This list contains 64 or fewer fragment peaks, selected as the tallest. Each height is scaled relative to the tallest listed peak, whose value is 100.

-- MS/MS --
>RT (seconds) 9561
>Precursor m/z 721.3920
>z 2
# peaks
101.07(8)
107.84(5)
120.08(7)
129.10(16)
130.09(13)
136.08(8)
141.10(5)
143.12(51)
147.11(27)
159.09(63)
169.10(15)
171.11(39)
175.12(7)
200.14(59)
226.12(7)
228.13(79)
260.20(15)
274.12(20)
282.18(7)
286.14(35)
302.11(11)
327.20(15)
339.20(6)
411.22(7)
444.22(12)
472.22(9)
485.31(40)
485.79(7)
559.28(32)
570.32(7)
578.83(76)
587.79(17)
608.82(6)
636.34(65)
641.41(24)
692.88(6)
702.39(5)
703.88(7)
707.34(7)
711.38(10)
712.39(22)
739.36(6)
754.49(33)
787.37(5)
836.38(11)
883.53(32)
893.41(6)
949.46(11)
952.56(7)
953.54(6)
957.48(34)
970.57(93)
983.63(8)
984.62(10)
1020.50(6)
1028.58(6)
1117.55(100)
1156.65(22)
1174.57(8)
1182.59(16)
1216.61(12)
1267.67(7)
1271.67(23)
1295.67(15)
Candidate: GLDWSELRPQLK
Confidence: 0.99
Close rivals: none
Formula: C65H104N18O19
Mass error: -2.1 ppm
Bond coverage: 10 of 11
Precursor neutral mass: 1440.769 Da
Residues whose order the peaks leave open: P9-Q10
Peak labels:
101.07 imm. Q
129.10 y(1)-H2O
130.09 y(1)-NH3
143.12 a(2)
147.11 y(1)
159.09 imm. W
171.11 b(2)
226.12 internal-PQ
260.20 y(2)
274.12 internal-WS
286.14 b(3)
302.11 internal-DW
339.20 internal-PQL
444.22 a(4)
472.22 b(4)
485.31 y(4)
485.79 y(8)++
570.32 y(9)-NH3++
578.83 y(9)++
636.34 y(10)++
641.41 y(5)
692.88 y(11)++
712.39 precursor-H2O++
754.49 y(6)
883.53 y(7)
952.56 y(8)-H2O
953.54 y(8)-NH3
957.48 b(8)
970.57 y(8)
1156.65 y(9)
1182.59 b(10)
1267.67 a(11)
1271.67 y(10)
1295.67 b(11)

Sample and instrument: Recorded for this sample: organism: Synechococcus; treatment: cyanophage infection. Cleaved with trypsin. Fragmentation was carried out by HCD, with Q Exactive as the instrument.